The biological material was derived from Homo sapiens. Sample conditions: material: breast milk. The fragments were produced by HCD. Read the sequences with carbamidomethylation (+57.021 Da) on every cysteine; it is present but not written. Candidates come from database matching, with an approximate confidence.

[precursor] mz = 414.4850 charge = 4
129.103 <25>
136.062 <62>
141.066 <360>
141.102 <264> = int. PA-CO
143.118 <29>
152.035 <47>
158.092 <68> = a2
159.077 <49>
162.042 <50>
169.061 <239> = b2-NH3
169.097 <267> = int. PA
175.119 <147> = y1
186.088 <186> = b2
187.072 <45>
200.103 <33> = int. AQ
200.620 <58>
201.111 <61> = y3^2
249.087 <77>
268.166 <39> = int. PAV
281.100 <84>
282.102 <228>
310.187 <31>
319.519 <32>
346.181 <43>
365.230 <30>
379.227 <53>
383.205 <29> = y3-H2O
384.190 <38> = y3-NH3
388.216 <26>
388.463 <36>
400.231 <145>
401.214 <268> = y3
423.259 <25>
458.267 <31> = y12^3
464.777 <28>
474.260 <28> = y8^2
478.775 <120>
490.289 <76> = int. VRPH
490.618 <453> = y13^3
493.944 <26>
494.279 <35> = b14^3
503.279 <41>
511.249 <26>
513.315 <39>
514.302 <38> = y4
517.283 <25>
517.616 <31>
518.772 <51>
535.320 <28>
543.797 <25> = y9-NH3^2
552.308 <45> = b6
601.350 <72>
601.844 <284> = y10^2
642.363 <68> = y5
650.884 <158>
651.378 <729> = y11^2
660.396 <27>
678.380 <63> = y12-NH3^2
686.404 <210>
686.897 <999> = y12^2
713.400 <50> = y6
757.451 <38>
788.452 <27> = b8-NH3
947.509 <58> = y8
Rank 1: ANPAVVRPHAQIPQ(deam)R - likely, 75%; or ANPAVVRPHAQ(deam)IPQR - unlikely, 25%
From protein: Kappa-casein (CSN3, P07498) | Protein positions: 82-96 | Protein's organism: Homo sapiens | Observed mass: 1653.911 Da